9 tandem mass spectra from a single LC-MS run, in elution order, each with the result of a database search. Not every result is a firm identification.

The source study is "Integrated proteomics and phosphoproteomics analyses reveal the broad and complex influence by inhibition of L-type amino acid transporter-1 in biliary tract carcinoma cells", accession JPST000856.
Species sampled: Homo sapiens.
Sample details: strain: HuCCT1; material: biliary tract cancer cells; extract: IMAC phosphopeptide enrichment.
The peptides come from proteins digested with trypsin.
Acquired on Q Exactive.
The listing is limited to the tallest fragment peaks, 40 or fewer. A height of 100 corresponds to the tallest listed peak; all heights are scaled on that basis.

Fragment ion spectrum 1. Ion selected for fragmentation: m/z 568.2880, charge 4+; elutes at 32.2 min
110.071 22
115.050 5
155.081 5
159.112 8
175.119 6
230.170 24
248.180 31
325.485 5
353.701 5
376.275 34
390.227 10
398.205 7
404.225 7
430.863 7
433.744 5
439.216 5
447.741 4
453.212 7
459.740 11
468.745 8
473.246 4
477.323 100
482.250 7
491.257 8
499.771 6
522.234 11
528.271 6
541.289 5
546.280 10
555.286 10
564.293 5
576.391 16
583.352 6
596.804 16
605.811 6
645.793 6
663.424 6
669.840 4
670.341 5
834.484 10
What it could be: {"[TMT6plex]-GRAS[Phospho]SHSSQTQGGGSVTK[TMT6plex]": "60%", "[TMT6plex]-GRASS[Phospho]HSSQTQGGGSVTK[TMT6plex]": "35%"}
Organism: Homo sapiens
Annotation for the first candidate: 376.275 y1 +K[TMT6plex]; 477.323 y2 +T; 576.391 y3 +V; 663.424 y4 +S; 834.484 y7 +GGG; 453.212 b6++; 583.352 b4-H3PO4; 404.225 b6-H3PO4++; 447.741 b7-H3PO4++; 491.257 b8-H3PO4++; 555.286 b9-H3PO4++; 605.811 b10-H3PO4++; 645.793 b10-H2O++; 669.840 b11-H3PO4++; 115.050 internal GG; 110.071 immonium H; 230.170 whole tag; 670.341 b11-H3PO4++ 13C

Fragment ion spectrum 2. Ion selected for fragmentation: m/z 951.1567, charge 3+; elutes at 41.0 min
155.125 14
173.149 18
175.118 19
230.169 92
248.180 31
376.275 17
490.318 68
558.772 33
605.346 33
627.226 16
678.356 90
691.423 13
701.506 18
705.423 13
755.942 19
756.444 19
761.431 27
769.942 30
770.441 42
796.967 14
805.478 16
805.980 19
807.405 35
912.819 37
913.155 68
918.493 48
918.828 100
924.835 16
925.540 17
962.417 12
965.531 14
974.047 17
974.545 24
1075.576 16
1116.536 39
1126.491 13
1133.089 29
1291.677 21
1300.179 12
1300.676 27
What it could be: {"[TMT6plex]-K[TMT6plex]RPSRS[Phospho]QEEVPPDSDDNK[TMT6plex]": "55%", "[TMT6plex]-K[TMT6plex]RPS[Phospho]RSQEEVPPDSDDNK[TMT6plex]": "35%"}
Organism: Homo sapiens
Annotation for the first candidate: 376.275 y1 +K[TMT6plex]; 490.318 y2 +N; 605.346 y3 +D; 807.405 y5 +SD; 1116.536 y8 +PPD; 558.772 y8++; 705.423 b8-H3PO4++; 769.942 b9-H3PO4++; 974.047 b13-H3PO4++; 918.493 prec-H3PO4+++; 627.226 internal PPDSDD; 230.169 whole tag; 770.441 b9-H3PO4++ 13C; 918.828 prec-H3PO4+++ 13C; 974.545 b13-H3PO4++ 13C

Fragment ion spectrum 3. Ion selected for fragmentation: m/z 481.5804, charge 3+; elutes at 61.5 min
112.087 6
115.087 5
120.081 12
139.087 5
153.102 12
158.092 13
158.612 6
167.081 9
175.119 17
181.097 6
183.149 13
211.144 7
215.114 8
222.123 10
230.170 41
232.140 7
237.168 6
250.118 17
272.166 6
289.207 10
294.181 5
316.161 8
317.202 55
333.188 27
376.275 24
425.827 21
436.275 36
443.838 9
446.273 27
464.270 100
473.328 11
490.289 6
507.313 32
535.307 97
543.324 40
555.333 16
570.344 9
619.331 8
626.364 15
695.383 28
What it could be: {"[TMT6plex]-SFAPST[Phospho]PLTGR": "95%", "[TMT6plex]-SFAPS[Phospho]TPLTGR": "5%"}
Modified residues: a TMT 6/10/11-plex tag on the N-terminus and phosphorylation on T6 | Elemental formula: C58[13C]4H101N15[15N]O21P | Organism: Homo sapiens
Annotation for the first candidate: 175.119 y1 +R; 232.140 y2 +G; 333.188 y3 +T; 446.273 y4 +L; 543.324 y5 +P; 272.166 y5++; 317.202 b1 +[TMT6plex]-S; 464.270 b2 +F; 535.307 b3 +A; 158.092 y1-NH3; 215.114 y2-NH3; 316.161 y3-NH3; 626.364 y6-H3PO4; 289.207 a1; 436.275 a2; 507.313 a3; 183.149 internal PL-CO; 211.144 internal PL; 112.087 immonium R-NH3; 120.081 immonium F; 230.170 whole tag

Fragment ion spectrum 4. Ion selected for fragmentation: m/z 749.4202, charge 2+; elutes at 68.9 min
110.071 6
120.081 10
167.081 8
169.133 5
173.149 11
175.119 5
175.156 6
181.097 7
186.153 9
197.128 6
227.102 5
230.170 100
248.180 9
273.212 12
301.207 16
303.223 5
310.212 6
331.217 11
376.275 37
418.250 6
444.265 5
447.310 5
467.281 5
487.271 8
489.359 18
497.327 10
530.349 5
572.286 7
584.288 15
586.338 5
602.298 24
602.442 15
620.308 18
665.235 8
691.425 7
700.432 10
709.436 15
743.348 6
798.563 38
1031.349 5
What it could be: {"[TMT6plex]-TSS[Phospho]DPVLLK[TMT6plex]": "95%"}
Modified residues: a TMT 6/10/11-plex tag on the N-terminus, phosphorylation on S3 and a TMT 6/10/11-plex tag on K9 | Elemental formula: C58[13C]8H115N12[15N]2O22P | Organism: Homo sapiens
Annotation: 376.275 y1 +K[TMT6plex]; 489.359 y2 +L; 602.442 y3 +L; 798.563 y5 +PV; 331.217 b1 +[TMT6plex]-T; 418.250 b2 +S; 487.271 b3-H3PO4; 602.298 b4-H3PO4; 303.223 a1; 700.432 prec-H3PO4++; 310.212 internal PVL; 230.170 whole tag

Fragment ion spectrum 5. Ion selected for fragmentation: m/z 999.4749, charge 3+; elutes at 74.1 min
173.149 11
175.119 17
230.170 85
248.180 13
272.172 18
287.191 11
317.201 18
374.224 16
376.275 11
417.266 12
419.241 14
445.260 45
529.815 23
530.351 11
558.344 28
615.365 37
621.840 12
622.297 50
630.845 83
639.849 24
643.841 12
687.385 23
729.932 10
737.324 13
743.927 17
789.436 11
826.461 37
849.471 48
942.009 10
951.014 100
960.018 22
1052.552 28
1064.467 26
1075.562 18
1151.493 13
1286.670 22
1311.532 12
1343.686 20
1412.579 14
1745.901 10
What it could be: {"[TMT6plex]-SLSK[TMT6plex]S[Phospho]DSDLLTC[Carbamidomethyl]SPTEDATMGSR": "50%", "[TMT6plex]-SLS[Phospho]K[TMT6plex]SDSDLLTC[Carbamidomethyl]SPTEDATMGSR": "40%"}
Organism: Homo sapiens
Annotation for the first candidate: 175.119 y1 +R; 622.297 y6; 737.324 y7 +D; 1064.467 y10 +PTE; 1151.493 y11 +S; 1311.532 y12 +C[Carbamidomethyl]; 1412.579 y13 +T; 317.201 b1 +[TMT6plex]-S; 529.815 b6-H3PO4++; 630.845 b8-H3PO4++; 687.385 b9-H3PO4++; 743.927 b10-H3PO4++; 230.170 whole tag

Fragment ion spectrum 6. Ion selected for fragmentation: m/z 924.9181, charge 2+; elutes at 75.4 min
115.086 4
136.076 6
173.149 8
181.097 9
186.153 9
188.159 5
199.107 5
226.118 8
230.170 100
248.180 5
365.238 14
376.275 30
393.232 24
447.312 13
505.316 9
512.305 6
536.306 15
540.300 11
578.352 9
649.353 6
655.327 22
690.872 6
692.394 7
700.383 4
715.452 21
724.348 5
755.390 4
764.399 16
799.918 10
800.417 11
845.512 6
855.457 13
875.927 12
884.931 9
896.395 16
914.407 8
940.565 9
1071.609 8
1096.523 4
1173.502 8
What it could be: {"[TMT6plex]-YFDS[Phospho]GDYNMAK[TMT6plex]": "99%"}
Modified residues: a TMT 6/10/11-plex tag on the N-terminus, phosphorylation on S4 and a TMT 6/10/11-plex tag on K11 | Elemental formula: C74[13C]8H120N15[15N]2O27PS
Annotation: 376.275 y1 +K[TMT6plex]; 447.312 y2 +A; 578.352 y3 +M; 692.394 y4 +N; 855.457 y5 +Y; 393.232 b1 +[TMT6plex]-Y; 540.300 b2 +F; 655.327 b3 +D; 1096.523 y8-H3PO4; 724.348 b4-H3PO4; 896.395 b6-H3PO4; 1173.502 b8-H3PO4; 365.238 a1; 512.305 a2; 875.927 prec-H3PO4++; 136.076 immonium Y; 230.170 whole tag

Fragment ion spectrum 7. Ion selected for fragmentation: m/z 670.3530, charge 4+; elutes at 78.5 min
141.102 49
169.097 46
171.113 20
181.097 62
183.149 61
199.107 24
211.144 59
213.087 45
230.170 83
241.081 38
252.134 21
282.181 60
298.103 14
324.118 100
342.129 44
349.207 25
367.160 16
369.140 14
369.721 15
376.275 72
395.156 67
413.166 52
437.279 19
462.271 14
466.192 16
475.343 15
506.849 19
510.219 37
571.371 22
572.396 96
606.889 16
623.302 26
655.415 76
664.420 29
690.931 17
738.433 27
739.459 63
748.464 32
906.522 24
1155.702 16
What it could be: {"[Acetyl]-S[Phospho]ETAPLAPTIPAPAEK[TMT6plex]T[Phospho]PVK[TMT6plex]": "75%", "[Acetyl]-SET[Phospho]APLAPTIPAPAEK[TMT6plex]T[Phospho]PVK[TMT6plex]": "20%"}
Organism: Homo sapiens
Annotation for the first candidate: 376.275 y1 +K[TMT6plex]; 475.343 y2 +V; 572.396 y3 +P; 506.849 y5-H3PO4++; 571.371 y6-H3PO4++; 606.889 y7-H3PO4++; 655.415 y8-H3PO4++; 690.931 y9-H3PO4++; 739.459 y10-H3PO4++; 241.081 b2-H3PO4; 342.129 b3-H3PO4; 413.166 b4-H3PO4; 510.219 b5-H3PO4; 623.302 b6-H3PO4; 282.181 internal APL; 230.170 whole tag

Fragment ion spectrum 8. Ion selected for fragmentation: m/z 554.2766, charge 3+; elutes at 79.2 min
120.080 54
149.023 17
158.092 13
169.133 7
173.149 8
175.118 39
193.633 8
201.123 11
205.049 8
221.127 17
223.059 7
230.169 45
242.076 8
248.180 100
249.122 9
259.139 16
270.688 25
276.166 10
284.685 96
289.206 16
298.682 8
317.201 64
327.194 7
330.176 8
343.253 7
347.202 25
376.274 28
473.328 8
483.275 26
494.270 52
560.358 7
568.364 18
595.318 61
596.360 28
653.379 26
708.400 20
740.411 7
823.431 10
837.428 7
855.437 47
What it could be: {"[TMT6plex]-SPS[Phospho]LGSDLTFATR": "95%"}
Modified residues: a TMT 6/10/11-plex tag on the N-terminus and phosphorylation on S3 | Elemental formula: C66[13C]4H115N17[15N]O26P | Organism: Homo sapiens
Annotation: 175.118 y1 +R; 276.166 y2 +T; 347.202 y3 +A; 494.270 y4 +F; 595.318 y5 +T; 708.400 y6 +L; 823.431 y7 +D; 317.201 b1 +[TMT6plex]-S; 158.092 y1-NH3; 259.139 y2-NH3; 330.176 y3-NH3; 483.275 b3-H3PO4; 596.360 b4-H3PO4; 653.379 b5-H3PO4; 740.411 b6-H3PO4; 855.437 b7-H3PO4; 289.206 a1; 221.127 internal TF-CO; 249.122 internal TF; 120.080 immonium F; 230.169 whole tag

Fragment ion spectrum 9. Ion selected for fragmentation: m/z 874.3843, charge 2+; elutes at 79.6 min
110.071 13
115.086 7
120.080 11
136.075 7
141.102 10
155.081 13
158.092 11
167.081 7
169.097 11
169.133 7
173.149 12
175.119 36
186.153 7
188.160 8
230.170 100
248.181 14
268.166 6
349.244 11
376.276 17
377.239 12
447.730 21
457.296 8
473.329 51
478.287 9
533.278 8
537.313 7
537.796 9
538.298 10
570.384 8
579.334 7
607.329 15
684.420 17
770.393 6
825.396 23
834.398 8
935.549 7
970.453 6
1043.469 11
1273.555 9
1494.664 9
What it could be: {"[TMT6plex]-FTEYS[Phospho]MTSSVMR": "45%", "[TMT6plex]-FTEYSMTS[Phospho]SVMR": "25%", "[TMT6plex]-FTEYSMTSS[Phospho]VMR": "15%", "[TMT6plex]-FTEYSMT[Phospho]SSVMR": "15%"}
Organism: Homo sapiens
Annotation for the first candidate: 175.119 y1 +R; 377.239 b1 +[TMT6plex]-F; 478.287 b2 +T; 607.329 b3 +E; 770.393 b4 +Y; 158.092 y1-NH3; 1043.469 y9-H3PO4; 1273.555 y11-H3PO4; 970.453 b6-H3PO4; 349.244 a1; 579.334 a3; 825.396 prec-H3PO4++; 120.080 immonium F; 136.075 immonium Y; 230.170 whole tag